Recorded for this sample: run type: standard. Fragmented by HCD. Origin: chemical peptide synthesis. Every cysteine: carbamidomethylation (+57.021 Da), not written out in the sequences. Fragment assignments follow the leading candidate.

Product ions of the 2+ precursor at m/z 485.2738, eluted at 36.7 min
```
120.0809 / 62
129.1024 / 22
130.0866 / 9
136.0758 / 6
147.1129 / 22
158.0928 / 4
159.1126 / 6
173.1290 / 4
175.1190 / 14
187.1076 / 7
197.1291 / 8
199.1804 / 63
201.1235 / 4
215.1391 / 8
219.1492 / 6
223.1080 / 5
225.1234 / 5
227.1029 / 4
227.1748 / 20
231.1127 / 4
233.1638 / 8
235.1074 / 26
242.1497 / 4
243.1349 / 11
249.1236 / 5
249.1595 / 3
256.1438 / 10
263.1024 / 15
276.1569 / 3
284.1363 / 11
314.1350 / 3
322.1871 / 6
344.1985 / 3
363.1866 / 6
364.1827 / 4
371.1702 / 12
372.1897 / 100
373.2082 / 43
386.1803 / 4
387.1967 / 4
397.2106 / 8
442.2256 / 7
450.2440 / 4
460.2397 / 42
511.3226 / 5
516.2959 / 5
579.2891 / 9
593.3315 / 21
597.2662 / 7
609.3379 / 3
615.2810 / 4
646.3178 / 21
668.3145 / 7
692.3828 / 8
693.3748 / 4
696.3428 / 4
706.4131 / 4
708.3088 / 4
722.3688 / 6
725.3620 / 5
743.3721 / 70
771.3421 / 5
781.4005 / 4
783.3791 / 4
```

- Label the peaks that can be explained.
  y1 at 147.1129; y2 at 276.1569; y3 at 373.2082; y4 at 460.2397; y5 at 646.3178; y6 at 743.3721; y6²⁺ at 372.1897; b2 at 227.1748; y1-H2O at 129.1024; y1-NH3 at 130.0866; y4-H2O at 442.2256; y6-H2O at 725.3620; y6-H2O²⁺ at 363.1866; a2 at 199.1804; int(PE) at 227.1029; int(SPE) at 314.1350; int(PWS) at 371.1702; int(PWSPE) at 597.2662

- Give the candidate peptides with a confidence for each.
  {"ILPWSPEK": 0.99}

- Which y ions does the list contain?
  y1, y2, y3, y4, y5 and y6.